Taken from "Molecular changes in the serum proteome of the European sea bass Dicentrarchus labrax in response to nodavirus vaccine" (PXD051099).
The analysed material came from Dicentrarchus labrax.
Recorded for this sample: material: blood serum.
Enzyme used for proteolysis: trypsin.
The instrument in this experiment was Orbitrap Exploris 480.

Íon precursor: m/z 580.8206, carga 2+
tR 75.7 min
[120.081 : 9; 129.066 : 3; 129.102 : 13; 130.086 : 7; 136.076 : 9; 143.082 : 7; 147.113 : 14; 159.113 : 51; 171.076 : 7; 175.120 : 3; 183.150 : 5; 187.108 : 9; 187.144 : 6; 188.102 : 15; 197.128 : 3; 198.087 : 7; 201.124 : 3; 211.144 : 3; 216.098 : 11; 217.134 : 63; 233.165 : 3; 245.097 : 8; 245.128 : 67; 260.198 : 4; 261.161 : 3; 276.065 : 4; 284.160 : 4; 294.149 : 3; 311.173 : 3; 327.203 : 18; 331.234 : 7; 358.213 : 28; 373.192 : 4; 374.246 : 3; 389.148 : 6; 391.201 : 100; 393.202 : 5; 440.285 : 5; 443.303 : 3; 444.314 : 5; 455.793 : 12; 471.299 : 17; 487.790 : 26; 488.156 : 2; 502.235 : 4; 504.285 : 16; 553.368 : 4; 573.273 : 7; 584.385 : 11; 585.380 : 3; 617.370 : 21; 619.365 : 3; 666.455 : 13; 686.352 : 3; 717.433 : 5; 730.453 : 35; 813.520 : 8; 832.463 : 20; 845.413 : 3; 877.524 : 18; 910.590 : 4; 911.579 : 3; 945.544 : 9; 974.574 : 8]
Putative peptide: NTIDC[Carbamidomethyl]IIAIK (good)
Modified residues: carbamidomethylation on C5
Chemical formula: C50H89N13O16S
Calculated mass: 1159.6271 Da
Error: -0.4 ppm
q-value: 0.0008
Peptide ends: one end was not made by the enzyme
Matched peaks: y1-H2O at 129.102, y1-NH3 at 130.086, y1 at 147.113, a2 at 188.102, b2-H2O at 198.087, b2 at 216.098, y2 at 260.198, b3-H2O at 311.173, y3 at 331.234, y4 at 444.314, y6 at 717.433, y7 at 832.463, y8 at 945.544